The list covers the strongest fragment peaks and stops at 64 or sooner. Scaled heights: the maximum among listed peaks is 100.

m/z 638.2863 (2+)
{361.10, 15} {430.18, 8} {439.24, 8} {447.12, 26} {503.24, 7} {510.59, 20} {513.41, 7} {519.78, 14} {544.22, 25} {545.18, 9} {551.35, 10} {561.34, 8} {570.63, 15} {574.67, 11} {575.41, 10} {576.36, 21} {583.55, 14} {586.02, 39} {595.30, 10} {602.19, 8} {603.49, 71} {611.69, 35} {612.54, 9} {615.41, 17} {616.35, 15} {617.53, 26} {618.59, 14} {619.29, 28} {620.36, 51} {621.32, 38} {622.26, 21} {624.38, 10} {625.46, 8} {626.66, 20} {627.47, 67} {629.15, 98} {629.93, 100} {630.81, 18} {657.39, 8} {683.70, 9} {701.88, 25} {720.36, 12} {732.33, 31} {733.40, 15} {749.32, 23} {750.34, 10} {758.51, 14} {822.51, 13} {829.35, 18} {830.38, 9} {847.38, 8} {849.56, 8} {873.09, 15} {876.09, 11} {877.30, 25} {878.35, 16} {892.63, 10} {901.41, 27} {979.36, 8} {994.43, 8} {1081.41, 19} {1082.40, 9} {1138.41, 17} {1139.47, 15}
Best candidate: HGSFDIGDQSGR (secure, 99%)
Calculated mass: 1274.5640 Da
Mass error: -4.6 ppm
Matched intensity: 25%
Bonds covered: 7 of 11
Neutral mass: 1274.558 Da
Ions assigned:
  447.12 y4
  619.29 y6
  732.33 y7
  847.38 y8
  994.43 y9
  1081.41 y10
  1138.41 y11
  544.22 b5
  657.39 b6
  829.35 b8
  430.18 y4-NH3
  602.19 y6-NH3
  629.15 precursor-H2O^2+
  733.40 y7 isotope
  1082.40 y10 isotope

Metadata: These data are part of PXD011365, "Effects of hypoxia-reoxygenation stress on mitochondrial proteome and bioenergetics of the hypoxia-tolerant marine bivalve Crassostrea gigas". Species of origin: Magallana gigas. Sample details: material: gill mitochondria; extract: phosphoprotein-enriched mitochondrial proteins. Cleaved with trypsin. Fragment tolerance: 0.5 m/z.